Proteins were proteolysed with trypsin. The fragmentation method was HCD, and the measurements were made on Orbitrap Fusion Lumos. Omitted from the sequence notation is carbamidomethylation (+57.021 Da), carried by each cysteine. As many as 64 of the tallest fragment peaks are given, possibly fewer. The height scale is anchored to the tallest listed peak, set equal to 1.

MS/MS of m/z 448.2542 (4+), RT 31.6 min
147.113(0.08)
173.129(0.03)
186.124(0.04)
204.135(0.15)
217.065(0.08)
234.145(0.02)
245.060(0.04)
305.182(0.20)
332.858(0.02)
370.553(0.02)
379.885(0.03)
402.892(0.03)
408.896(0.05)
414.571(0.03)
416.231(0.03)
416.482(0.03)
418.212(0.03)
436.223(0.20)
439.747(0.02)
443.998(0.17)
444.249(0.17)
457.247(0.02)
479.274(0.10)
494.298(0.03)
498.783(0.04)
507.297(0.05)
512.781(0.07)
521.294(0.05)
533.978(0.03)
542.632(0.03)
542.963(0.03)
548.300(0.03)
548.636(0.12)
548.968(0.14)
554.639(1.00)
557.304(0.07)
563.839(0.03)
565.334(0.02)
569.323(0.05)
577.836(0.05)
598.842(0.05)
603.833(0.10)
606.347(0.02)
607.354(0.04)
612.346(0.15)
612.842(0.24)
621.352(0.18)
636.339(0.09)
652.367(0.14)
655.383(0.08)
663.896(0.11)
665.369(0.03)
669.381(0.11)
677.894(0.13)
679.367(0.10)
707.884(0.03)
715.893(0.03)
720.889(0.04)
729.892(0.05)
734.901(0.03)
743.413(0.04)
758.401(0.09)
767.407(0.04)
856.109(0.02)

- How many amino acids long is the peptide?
  The peptide is 16 residues long.

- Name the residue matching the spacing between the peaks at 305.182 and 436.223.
  gap=131.041; residue=methionine (M); residue mass=131.040

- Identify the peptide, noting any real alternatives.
  KPESRRSSLLSLMTGK (99%)

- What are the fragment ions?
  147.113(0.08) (y1+)
173.129(0.03) (unassigned)
186.124(0.04) (y2-H2O+)
204.135(0.15) (y2+)
217.065(0.08) (unassigned)
234.145(0.02) (unassigned)
245.060(0.04) (unassigned)
305.182(0.20) (y3+)
332.858(0.02) (unassigned)
370.553(0.02) (unassigned)
379.885(0.03) (unassigned)
402.892(0.03) (unassigned)
408.896(0.05) (unassigned)
414.571(0.03) (b11+++)
416.231(0.03) (y15++++)
416.482(0.03) (y15++++ iso1)
418.212(0.03) (y4-H2O+)
436.223(0.20) (y4+)
439.747(0.02) (unassigned)
443.998(0.17) (prec-NH3++++)
444.249(0.17) (prec-NH3++++ iso1)
457.247(0.02) (unassigned)
479.274(0.10) (y13+++)
494.298(0.03) (unassigned)
498.783(0.04) (unassigned)
507.297(0.05) (unassigned)
512.781(0.07) (b9-NH3++)
521.294(0.05) (b9++)
533.978(0.03) (unassigned)
542.632(0.03) (unassigned)
542.963(0.03) (unassigned)
548.300(0.03) (unassigned)
548.636(0.12) (b15+++)
548.968(0.14) (b15+++ iso1)
554.639(1.00) (y15+++)
557.304(0.07) (unassigned)
563.839(0.03) (unassigned)
565.334(0.02) (unassigned)
569.323(0.05) (b10-NH3++)
577.836(0.05) (b10++)
598.842(0.05) (unassigned)
603.833(0.10) (unassigned)
606.347(0.02) (unassigned)
607.354(0.04) (unassigned)
612.346(0.15) (b11-H2O++)
612.842(0.24) (b11-NH3++)
621.352(0.18) (b11++)
636.339(0.09) (y6+)
652.367(0.14) (unassigned)
655.383(0.08) (unassigned)
663.896(0.11) (unassigned)
665.369(0.03) (unassigned)
669.381(0.11) (b12-NH3++)
677.894(0.13) (b12++)
679.367(0.10) (unassigned)
707.884(0.03) (unassigned)
715.893(0.03) (unassigned)
720.889(0.04) (unassigned)
729.892(0.05) (unassigned)
734.901(0.03) (b13-NH3++)
743.413(0.04) (b13++)
758.401(0.09) (unassigned)
767.407(0.04) (unassigned)
856.109(0.02) (unassigned)